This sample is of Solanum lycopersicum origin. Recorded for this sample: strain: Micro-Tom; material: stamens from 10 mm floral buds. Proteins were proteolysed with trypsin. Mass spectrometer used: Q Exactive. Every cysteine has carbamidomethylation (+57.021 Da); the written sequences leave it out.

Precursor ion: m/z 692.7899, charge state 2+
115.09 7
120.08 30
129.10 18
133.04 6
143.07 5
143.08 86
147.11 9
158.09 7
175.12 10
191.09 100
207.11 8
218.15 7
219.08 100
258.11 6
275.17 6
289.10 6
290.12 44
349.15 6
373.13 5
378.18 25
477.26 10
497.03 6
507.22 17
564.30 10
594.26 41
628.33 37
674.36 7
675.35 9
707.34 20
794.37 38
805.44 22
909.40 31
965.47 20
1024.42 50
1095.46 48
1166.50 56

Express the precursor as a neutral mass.
Neutral mass = 2 × (m/z − 1.00728) = 1383.565 Da.

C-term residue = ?
Lysine, i.e. K.

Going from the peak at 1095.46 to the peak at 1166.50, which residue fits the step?
The distance between the peaks is 71.04, which fits the residue mass of alanine (A), 71.04.

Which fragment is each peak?
147.11 is y1 | 218.15 is y2 | 378.18 is y3 | 507.22 is y4 | 594.26 is y5 | 707.34 is y6 | 794.37 is y7 | 909.40 is y8 | 1024.42 is y9 | 1095.46 is y10 | 1166.50 is y11 | 219.08 is b2 | 290.12 is b3 | 129.10 is y1-H2O | 191.09 is a2 | 115.09 is internal-AA-CO | 143.08 is internal-AA | 258.11 is internal-AAD | 373.13 is internal-AADD | 133.04 is immonium C(cam)

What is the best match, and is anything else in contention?
#1 SMAADDSLSECAK - secure

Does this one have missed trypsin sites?
Missed cleavages: none.